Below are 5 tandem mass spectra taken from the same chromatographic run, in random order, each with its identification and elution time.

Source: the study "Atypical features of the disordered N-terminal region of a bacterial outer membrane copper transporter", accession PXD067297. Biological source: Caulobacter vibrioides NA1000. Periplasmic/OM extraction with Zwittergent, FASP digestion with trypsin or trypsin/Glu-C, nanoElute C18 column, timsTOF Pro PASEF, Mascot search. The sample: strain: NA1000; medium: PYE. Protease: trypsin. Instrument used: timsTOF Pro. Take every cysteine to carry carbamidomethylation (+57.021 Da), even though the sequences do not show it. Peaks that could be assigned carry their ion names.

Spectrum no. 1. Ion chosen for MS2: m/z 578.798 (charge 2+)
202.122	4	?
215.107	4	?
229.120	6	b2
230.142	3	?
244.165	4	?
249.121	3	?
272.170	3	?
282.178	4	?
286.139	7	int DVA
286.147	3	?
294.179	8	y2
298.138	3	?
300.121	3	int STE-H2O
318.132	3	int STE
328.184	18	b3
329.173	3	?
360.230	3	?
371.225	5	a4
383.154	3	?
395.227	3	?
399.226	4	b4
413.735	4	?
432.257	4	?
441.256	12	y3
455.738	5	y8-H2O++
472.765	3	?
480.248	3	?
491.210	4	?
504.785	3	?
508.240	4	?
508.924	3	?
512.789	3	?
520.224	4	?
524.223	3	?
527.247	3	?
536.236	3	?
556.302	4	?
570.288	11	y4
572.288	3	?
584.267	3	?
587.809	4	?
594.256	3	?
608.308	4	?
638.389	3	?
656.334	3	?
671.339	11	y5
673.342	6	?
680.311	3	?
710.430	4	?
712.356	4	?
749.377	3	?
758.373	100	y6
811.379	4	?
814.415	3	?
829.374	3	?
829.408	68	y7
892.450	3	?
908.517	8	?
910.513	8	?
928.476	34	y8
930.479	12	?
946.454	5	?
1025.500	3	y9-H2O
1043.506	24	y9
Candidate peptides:
1. LDVASTEFFK, very strong, 99%
tR = 39.2 min

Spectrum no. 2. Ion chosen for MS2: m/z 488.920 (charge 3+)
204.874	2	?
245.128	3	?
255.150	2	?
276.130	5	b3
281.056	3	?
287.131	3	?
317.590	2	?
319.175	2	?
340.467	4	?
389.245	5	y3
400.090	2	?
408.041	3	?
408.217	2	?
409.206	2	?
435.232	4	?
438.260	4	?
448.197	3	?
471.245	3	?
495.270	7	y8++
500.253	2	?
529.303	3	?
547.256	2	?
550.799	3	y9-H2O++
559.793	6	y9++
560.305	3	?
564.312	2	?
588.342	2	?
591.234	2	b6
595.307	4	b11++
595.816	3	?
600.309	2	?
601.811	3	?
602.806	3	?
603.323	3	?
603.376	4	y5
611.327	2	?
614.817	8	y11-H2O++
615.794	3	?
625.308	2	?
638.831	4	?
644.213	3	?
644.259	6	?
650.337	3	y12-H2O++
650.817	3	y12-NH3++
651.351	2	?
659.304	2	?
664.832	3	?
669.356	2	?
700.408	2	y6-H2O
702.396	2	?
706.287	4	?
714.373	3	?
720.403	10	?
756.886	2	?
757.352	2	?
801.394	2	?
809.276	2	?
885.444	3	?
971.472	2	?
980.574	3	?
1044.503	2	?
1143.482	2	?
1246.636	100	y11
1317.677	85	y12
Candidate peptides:
1. FAGAEDRDITLTR, very strong, 99%
tR = 24.8 min

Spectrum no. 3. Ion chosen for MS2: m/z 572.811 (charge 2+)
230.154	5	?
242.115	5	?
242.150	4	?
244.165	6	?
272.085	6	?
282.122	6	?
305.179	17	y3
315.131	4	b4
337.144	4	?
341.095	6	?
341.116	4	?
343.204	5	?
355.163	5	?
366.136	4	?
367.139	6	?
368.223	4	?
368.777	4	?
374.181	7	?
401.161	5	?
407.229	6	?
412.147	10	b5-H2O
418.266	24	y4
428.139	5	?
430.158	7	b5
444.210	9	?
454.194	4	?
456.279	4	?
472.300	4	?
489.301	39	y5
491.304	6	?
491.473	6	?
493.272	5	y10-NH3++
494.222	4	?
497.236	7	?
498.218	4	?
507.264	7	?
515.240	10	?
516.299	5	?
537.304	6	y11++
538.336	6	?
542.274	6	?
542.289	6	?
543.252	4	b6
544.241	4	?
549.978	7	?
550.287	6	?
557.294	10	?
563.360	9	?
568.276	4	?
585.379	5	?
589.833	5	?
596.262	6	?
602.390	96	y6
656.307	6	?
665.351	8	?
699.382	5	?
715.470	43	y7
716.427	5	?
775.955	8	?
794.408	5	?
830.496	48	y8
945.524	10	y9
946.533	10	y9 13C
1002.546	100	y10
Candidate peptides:
1. AAGDDILALSAK, very strong, 99%
tR = 34.9 min

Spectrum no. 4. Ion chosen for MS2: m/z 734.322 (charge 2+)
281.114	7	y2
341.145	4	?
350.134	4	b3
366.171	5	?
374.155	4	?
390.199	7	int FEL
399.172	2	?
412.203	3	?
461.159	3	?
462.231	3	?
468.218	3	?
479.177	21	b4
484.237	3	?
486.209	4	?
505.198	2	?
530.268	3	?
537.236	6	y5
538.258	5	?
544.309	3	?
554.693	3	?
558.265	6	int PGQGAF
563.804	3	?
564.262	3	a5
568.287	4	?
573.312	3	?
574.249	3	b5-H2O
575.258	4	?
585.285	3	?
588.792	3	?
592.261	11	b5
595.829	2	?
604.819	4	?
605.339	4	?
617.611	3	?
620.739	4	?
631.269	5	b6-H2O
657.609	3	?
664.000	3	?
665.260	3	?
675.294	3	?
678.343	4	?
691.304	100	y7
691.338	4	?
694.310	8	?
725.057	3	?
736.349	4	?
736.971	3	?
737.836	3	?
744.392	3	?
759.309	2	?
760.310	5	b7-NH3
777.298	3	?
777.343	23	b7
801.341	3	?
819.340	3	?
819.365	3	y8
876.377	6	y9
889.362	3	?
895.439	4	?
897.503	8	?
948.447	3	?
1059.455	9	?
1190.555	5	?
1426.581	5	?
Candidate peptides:
1. SDFELGQPGQGAFN(+0.98), very strong, 98%
tR = 40.2 min

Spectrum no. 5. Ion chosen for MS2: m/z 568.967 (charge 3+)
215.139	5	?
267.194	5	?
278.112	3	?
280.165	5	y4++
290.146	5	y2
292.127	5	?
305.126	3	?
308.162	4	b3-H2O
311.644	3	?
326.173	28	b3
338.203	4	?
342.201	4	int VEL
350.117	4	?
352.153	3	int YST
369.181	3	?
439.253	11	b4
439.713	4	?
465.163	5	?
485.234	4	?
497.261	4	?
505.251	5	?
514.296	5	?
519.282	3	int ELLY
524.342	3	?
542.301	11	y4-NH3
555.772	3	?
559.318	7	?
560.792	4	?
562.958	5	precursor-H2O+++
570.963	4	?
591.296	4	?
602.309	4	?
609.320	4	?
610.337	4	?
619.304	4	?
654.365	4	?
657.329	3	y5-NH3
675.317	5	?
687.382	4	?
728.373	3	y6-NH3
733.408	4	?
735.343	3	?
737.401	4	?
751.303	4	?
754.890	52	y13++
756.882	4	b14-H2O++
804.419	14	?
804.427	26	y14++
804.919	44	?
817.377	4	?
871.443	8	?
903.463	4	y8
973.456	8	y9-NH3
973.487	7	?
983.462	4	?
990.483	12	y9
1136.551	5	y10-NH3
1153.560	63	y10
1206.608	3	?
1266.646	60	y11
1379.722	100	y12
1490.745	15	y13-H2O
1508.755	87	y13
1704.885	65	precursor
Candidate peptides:
1. PVELLYSTGADRLDR, very strong, 99%
tR = 34.2 min